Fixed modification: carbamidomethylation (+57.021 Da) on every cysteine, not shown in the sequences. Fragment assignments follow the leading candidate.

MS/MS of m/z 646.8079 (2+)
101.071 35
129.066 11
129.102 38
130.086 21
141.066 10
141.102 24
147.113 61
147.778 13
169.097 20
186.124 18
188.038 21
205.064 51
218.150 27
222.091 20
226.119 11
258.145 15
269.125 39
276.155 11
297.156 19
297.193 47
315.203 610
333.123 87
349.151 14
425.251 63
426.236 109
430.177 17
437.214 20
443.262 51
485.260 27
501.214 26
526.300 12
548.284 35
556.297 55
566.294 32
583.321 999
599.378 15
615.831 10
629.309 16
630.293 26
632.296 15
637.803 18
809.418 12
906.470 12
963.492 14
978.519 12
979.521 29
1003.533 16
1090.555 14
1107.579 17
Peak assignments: no assignments
Plausible peptides: unknown
Precursor neutral mass: 1291.601 Da

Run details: In terms of species, the sample is from Borreliella burgdorferi. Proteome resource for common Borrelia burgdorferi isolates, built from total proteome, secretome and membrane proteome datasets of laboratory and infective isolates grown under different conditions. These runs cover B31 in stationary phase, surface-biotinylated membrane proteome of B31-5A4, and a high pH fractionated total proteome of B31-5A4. Recorded for this sample: run type: fraction series; strain: B31-5A4; extract: total proteome, high pH reversed-phase fractionation; fraction: fraction 7.